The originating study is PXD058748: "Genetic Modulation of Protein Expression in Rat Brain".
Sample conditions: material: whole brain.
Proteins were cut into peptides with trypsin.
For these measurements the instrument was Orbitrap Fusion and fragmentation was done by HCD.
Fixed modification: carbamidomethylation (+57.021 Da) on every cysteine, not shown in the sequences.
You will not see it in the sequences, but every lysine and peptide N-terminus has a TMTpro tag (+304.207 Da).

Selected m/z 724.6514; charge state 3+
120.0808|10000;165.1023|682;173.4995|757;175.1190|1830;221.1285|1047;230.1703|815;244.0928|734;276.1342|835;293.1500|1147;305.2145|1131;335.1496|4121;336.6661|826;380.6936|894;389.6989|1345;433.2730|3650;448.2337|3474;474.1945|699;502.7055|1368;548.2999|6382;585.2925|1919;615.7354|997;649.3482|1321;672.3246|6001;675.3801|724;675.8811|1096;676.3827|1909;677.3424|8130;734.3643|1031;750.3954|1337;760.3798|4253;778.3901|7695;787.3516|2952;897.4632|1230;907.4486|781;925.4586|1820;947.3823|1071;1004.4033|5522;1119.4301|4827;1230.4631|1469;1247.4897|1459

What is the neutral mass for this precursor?
Mass (neutral) 2170.932 Da, computed as (m/z − 1.00728) × 3.

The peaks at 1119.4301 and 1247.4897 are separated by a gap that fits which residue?
Observed difference: 128.0596. Matching residue: glutamine (Q). Residue mass: 128.0586.

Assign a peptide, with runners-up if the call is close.
* QDETFQDGCDSHLCR [99%]

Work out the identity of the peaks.
175.1190 -> y1, 335.1496 -> y2, 448.2337 -> y3, 585.2925 -> y4, 293.1500 -> y4^2, 672.3246 -> y5, 336.6661 -> y5^2, 787.3516 -> y6, 947.3823 -> y7, 474.1945 -> y7^2, 1004.4033 -> y8, 502.7055 -> y8^2, 1119.4301 -> y9, 1247.4897 -> y10, 433.2730 -> b1, 548.2999 -> b2, 677.3424 -> b3, 778.3901 -> b4, 925.4586 -> b5, 1230.4631 -> y10-NH3, 615.7354 -> y10-NH3^2, 760.3798 -> b4-H2O, 907.4486 -> b5-H2O, 649.3482 -> a3, 750.3954 -> a4, 897.4632 -> a5, 244.0928 -> internal QD, 276.1342 -> internal FQ, 120.0808 -> immonium F, 305.2145 -> tag ion

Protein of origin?
von Willebrand factor (Vwf, F1M957), residues 2662 to 2676.

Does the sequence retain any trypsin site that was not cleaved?
None.

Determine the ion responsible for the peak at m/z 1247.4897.
The ion y10 gives the peak at m/z 1247.4897; it corresponds to the last 10 residues (QDGCDSHLCR), charge 1+.